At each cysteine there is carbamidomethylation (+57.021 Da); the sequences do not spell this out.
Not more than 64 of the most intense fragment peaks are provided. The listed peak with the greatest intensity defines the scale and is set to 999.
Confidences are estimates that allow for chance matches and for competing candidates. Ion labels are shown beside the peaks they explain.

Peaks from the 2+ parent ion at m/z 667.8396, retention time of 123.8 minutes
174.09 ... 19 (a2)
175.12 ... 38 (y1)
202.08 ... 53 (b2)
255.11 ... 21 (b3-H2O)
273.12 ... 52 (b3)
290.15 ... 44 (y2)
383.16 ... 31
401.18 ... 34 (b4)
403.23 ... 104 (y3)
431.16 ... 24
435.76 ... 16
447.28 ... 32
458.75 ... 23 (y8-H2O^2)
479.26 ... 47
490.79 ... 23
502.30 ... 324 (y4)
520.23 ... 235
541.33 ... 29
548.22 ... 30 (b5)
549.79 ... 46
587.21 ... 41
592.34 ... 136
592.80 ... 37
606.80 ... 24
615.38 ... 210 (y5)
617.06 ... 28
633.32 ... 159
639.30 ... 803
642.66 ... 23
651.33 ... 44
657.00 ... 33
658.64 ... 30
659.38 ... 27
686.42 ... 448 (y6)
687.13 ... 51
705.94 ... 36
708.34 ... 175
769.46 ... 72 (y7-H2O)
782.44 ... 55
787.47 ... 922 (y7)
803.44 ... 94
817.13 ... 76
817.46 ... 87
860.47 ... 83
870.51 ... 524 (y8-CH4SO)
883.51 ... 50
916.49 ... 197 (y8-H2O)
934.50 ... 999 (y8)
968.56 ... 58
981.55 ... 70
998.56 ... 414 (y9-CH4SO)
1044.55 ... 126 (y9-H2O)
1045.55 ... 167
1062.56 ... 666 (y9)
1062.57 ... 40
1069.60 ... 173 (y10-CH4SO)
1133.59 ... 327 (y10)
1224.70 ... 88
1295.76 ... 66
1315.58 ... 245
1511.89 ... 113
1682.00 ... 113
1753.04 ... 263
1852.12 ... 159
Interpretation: NSAQM[Oxidation]TAIVIDR (99%)
Formula: C54H95N17O20S; Intensity explained: 60%; Order not shown by the fragments: N1-S2

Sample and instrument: In terms of species, the sample is from Physcomitrium patens. The proteins underwent trypsin digestion. Spectra were acquired on LTQ Orbitrap Velos.